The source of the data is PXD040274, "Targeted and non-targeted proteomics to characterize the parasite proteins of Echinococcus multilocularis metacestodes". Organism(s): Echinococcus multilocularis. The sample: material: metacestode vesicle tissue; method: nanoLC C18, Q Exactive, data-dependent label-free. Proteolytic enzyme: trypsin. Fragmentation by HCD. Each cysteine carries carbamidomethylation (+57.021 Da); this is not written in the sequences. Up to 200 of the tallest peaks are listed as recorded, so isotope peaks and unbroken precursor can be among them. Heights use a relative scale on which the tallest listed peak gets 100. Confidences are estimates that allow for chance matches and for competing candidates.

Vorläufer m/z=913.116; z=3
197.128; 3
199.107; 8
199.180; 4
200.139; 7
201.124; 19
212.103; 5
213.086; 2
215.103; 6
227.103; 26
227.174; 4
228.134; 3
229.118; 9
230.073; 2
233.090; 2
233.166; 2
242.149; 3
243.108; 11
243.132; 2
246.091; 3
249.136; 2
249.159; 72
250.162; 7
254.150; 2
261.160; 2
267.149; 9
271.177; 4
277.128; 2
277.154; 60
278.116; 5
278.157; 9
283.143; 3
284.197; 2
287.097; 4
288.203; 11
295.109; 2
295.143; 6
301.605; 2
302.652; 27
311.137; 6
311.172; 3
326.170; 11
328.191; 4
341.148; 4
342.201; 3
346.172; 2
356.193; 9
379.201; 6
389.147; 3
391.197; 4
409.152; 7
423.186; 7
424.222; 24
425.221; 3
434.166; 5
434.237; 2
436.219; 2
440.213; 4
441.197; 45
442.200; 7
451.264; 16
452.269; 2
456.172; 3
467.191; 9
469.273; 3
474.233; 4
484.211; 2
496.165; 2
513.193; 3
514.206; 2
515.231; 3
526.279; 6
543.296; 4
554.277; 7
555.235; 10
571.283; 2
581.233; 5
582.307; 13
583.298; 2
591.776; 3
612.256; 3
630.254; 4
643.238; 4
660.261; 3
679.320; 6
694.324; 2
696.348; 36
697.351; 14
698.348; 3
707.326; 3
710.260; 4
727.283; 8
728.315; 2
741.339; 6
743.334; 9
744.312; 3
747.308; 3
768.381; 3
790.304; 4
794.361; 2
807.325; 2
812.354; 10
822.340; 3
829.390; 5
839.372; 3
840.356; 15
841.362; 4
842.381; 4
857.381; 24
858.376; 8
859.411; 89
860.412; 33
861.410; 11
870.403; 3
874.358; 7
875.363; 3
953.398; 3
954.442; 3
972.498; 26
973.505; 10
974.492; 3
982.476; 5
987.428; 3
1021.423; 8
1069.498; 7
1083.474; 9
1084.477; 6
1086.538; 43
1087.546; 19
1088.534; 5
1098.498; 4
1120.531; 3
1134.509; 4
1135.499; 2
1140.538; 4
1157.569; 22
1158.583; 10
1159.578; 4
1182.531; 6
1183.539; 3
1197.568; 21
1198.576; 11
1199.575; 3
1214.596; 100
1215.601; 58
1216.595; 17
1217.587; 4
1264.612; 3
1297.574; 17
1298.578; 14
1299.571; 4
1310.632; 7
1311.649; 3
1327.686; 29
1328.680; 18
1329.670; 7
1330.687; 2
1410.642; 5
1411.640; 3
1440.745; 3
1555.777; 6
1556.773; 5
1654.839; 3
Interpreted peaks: 288.20: y2; 451.26: y3; 582.31: y4; 696.35: y5; 859.41: y6; 972.50: y7; 1086.54: y8; 1157.57: y9; 1214.60: y10; 1327.69: y11; 1440.75: y12; 1555.78: y13; 1654.84: y14; 277.15: b2; 424.22: b3; 571.28: b4; 743.33: b6; 857.38: b7; 954.44: b8; 1083.47: b9; 1182.53: b10; 1297.57: b11; 1410.64: b12; 271.18: y2-NH3; 434.24: y3-NH3; 283.14: y4-NH3 2+; 679.32: y5-NH3; 842.38: y6-NH3; 1069.50: y8-NH3; 1140.54: y9-NH3; 1197.57: y10-NH3; 1310.63: y11-NH3; 839.37: b7-H2O; 840.36: b7-NH3; 249.16: a2; 543.30: a4; 829.39: a7; 199.11: int PE-CO; 199.18: int IL-CO; 200.14: int NL-CO; 201.12: int EV-CO; 212.10: int NP; 215.10: int VD; 227.10: int PE; 227.17: int IL; 228.13: int NL; 229.12: int EV; 242.15: int LGA; 243.11: int GAN; 246.09: int NM; 267.15: int FF-CO; 284.20: int ILG; 287.10: int GDN; 295.11: int MY; 295.14: int FF; 311.14: int YF; 326.17: int PEV; 342.20: int DIL; 356.19: int LGAN; 391.20: int NLY; 409.15: int YNM; 434.17: int FGDN; 440.21: int NPEV; 441.20: int PEVD; 456.17: int DNPE; 467.19: int FFGD; 515.23: int YFFG; 554.28: int PEVDI; 250.16: a2 isotope; 278.16: b2 isotope; 425.22: b3 isotope; 442.20: int PEVD isotope; 452.27: y3 isotope; 697.35: y5 isotope; 841.36: b7-NH3 isotope; 860.41: y6 isotope; 861.41: y6 2nd isotope; 973.51: y7 isotope; 1084.48: b9 isotope; 1087.55: y8 isotope; 1183.54: b10 isotope; 1198.58: y10-NH3 isotope; 1199.58: y10-NH3 2nd isotope; 1215.60: y10 isotope; 1216.60: y10 2nd isotope; 1298.58: b11 isotope; 1299.57: b11 2nd isotope; 1328.68: y11 isotope; 1411.64: b12 isotope; 1556.77: y13 isotope
Ranked matches:
#1 IYFFGDNPEVDILGANLYNMYLR [0.99]
Molecular formula: C128H185N29O36S | Theoretical neutral mass: 2736.3258 Da | Backbone bonds with an ion: 19 of 22 | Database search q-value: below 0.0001 | Protein: Cat eye syndrome critical region protein 5 (EmuJ_000771600, A0A068YD55) | Residues: 311-333